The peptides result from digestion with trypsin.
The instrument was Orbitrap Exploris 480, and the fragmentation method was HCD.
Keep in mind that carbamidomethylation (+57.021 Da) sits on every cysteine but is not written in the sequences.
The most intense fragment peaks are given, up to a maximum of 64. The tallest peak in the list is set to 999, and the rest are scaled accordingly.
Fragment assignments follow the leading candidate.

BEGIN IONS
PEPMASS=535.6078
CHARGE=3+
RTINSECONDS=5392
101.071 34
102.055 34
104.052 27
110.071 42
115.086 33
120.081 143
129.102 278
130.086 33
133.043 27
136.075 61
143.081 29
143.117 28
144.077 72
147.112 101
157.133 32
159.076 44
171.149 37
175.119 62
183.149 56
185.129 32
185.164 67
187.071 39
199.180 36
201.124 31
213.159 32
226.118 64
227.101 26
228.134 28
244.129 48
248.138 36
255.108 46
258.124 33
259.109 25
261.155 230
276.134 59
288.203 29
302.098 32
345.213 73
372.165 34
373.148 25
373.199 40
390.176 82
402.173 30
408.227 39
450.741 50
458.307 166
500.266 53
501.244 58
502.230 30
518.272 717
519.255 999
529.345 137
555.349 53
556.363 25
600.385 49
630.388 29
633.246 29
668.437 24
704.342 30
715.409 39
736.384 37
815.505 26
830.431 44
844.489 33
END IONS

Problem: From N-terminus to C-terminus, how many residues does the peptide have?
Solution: 15 residues in total.

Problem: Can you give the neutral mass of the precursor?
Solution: 1603.802 Da [(m/z − 1.00728) × 3].

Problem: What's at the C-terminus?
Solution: Arginine (R).

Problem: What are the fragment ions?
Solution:
m/z 175.12: y1
m/z 288.20: y2
m/z 458.31: y4
m/z 529.35: y5
m/z 600.39: y6
m/z 715.41: y7
m/z 830.43: y8
m/z 213.16: b2
m/z 704.34: b6
m/z 185.16: a2
m/z 120.08: imm F
m/z 133.04: imm C(cam)

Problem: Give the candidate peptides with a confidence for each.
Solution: IVCPSFADDAAGLLR [99%]

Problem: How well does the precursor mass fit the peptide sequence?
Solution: m/z calculated: 535.6082. Resulting error: -0.8 ppm.

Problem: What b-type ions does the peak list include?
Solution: b2 and b6.

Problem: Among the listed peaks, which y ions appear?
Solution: y1, y2, y4, y5, y6, y7 and y8.